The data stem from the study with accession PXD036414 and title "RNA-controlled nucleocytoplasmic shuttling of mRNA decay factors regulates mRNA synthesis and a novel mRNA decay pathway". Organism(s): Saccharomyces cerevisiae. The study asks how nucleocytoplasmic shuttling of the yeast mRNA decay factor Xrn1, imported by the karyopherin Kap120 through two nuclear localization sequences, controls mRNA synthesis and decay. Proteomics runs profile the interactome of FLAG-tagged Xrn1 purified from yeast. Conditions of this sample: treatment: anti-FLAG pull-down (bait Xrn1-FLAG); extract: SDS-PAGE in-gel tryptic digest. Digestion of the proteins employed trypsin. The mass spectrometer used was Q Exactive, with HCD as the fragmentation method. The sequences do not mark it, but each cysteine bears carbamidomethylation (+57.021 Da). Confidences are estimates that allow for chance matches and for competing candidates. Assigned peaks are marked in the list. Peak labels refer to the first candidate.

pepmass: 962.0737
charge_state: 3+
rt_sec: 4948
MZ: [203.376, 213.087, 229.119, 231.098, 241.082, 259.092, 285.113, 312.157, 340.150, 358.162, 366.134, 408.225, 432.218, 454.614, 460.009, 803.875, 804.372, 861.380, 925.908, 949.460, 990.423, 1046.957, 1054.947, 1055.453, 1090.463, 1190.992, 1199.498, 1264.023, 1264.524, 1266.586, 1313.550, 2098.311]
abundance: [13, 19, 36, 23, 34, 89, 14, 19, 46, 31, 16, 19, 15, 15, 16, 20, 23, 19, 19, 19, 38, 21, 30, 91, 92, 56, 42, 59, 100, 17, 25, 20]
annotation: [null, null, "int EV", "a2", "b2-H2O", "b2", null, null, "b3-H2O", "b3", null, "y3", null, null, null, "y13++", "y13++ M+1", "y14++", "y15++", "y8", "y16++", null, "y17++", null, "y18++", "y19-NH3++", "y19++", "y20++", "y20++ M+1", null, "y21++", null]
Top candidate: EEVEW[+31.9898]AEEEDEQDREPEISDFNK (0.90)
Mods: dioxidation on W5 | Chemical formula: C120H174N30O53 | Theoretical neutral mass: 2883.1843 Da | Precursor error: +5.2 ppm | Matched intensity: 75% | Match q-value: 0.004 | Protein: RNA polymerase-associated protein RTF1 (RTF1, P53064) | Protein's organism: Saccharomyces cerevisiae